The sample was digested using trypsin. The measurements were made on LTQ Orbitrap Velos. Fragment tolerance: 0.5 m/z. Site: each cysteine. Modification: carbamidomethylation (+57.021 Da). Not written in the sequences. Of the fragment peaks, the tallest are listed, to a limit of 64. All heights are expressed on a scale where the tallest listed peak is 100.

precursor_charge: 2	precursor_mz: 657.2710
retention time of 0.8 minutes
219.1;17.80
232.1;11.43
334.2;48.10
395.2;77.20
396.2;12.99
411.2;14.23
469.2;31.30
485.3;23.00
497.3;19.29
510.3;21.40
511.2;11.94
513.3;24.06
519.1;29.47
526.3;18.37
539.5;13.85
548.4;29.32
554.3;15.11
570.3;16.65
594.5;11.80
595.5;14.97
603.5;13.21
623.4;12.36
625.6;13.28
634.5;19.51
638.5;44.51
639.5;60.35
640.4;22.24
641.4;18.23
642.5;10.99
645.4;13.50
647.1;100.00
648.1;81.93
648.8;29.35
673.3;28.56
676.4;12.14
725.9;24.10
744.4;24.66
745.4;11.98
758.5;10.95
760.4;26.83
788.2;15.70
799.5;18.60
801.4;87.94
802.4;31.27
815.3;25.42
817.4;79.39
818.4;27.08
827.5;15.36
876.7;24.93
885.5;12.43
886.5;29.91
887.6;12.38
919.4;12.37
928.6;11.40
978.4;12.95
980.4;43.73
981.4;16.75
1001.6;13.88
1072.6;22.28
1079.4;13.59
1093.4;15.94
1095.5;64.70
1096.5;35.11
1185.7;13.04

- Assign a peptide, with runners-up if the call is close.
  FSDYGSFDYGR
Probability: 99%

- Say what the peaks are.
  [(232.1, "y2"), (395.2, "y3"), (510.3, "y4"), (744.4, "y6"), (801.4, "y7"), (1079.4, "y9"), (513.3, "b4"), (570.3, "b5"), (919.4, "b8"), (485.3, "a4"), (396.2, "y3 13C"), (745.4, "y6 13C"), (802.4, "y7 13C")]

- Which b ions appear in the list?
  b4, b5 and b8.

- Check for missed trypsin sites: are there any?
  No.

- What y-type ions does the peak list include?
  y2, y3, y4, y6, y7 and y9.

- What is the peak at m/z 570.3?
  Peak at m/z 570.3, assigned b5: the first 5 residues (FSDYG), charge 1+.